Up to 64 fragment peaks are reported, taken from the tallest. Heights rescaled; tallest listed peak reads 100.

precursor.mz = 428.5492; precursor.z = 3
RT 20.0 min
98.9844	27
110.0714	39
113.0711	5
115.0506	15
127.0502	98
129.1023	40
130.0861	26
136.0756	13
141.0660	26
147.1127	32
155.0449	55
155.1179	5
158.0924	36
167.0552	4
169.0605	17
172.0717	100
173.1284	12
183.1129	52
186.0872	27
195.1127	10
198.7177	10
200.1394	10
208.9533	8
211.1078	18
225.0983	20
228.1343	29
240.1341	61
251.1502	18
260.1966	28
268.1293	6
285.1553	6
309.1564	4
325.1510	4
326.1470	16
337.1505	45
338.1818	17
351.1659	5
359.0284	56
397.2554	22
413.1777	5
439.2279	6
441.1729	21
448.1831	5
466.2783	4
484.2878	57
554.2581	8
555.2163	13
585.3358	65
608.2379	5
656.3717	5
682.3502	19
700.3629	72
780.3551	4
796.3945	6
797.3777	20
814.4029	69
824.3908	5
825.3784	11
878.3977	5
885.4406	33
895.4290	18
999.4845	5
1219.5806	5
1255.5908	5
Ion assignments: y_1 +K 147.1127, y_2 +I 260.1966, y_3 +H 397.2554, y_4 +S 484.2878, y_5 +T 585.3358, y_6 +D 700.3629, y_7 +N 814.4029, y_8 +A 885.4406, y_9 +N 999.4845, b_2 +GN 172.0717, b_3 +L 285.1553, y_1-18 129.1023, y_1-17 130.0861, y_4-18 466.2783, y_6-18 682.3502, y_7-18 796.3945, y_7-17 797.3777, b_2-17 155.0449, b_3-17 268.1293, NA-28 internal 158.0924, NA internal 186.0872, NL-28 internal 200.1394, SH internal 225.0983, NL internal 228.1343, HI internal 251.1502, TSH internal 326.1470, SHI internal 338.1818, TSHI internal 439.2279, DTSH internal 441.1729, H immonium 110.0714
Best match: GNLNANDTSHIK (very high, 99%)
Modified residues: none; Theoretical neutral mass: 1282.6266 Da; Intensity explained: 61%; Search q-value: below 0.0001; Protein: Galectin domain-containing protein (A0A3Q0KNB5); Location: 284-295; Taxon: Schistosoma mansoni; Measured neutral mass: 1282.626 Da

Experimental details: The origin of the sample is Schistosoma mansoni. Sample conditions: material: esophageal fragment; time: adult, 45 days after mouse infection. The peptides come from proteins digested with trypsin.